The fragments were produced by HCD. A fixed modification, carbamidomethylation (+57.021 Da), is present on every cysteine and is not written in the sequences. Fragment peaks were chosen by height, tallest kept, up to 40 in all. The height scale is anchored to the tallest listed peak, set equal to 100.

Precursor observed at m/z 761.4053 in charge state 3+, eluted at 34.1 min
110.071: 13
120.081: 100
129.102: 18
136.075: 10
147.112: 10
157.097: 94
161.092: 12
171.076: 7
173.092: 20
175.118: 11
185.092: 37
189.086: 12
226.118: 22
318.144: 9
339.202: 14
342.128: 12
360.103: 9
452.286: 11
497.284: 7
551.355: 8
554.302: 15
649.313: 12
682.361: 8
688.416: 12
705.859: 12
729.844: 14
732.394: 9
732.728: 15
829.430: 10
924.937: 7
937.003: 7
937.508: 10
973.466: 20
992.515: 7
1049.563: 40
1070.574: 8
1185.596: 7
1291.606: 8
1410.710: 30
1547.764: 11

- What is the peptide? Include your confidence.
  SPPQILVHPQDQLFQGPGPAR
Chance of being right: 99%

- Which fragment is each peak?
  110.071 is imm. H | 120.081 is imm. F | 157.097 is a2 | 175.118 is y1 | 185.092 is b2 | 226.118 is internal PQ | 339.202 is internal PQI | 452.286 is internal PQIL | 497.284 is y5 | 551.355 is internal PQILV | 554.302 is y6 | 682.361 is y7 | 688.416 is internal PQILVH | 705.859 is y13 2+ | 732.394 is y20 3+ | 732.728 is y20 3+ isotope | 829.430 is y8 | 937.003 is y17 2+ | 937.508 is y17 2+ isotope | 992.515 is y18-NH3 2+ | 1049.563 is y19 2+ | 1070.574 is y10 | 1185.596 is y11 | 1410.710 is y13 | 1547.764 is y14